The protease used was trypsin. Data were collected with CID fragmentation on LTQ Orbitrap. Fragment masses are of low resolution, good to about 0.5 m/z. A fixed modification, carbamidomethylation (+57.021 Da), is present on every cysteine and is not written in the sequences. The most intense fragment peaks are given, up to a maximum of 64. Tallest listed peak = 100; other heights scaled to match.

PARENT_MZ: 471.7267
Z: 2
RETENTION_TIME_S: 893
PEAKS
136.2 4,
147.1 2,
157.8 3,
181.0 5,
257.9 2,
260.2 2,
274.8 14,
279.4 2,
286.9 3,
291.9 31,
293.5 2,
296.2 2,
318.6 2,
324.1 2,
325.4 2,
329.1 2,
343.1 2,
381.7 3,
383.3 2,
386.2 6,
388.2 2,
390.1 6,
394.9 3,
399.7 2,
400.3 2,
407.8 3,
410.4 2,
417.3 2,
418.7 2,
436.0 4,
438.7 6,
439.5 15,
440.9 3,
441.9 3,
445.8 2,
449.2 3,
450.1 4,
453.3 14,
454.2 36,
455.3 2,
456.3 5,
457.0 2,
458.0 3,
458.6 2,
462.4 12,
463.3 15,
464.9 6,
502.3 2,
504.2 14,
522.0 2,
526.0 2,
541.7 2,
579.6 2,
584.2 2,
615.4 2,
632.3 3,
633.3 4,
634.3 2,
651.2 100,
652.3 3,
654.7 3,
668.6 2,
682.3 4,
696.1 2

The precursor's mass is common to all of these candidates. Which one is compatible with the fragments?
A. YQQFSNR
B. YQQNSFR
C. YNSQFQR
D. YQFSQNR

D = YQFSQNR. Match counts for b and y ions: 4 for A, 3 for B, 2 for C and 8 for D.

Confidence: 0.98
Fragment annotation:
504.2: y(4)
651.2: y(5)
291.9: b(2)
633.3: y(5)-H2O
462.4: prec-H2O(2+)
652.3: y(5)+i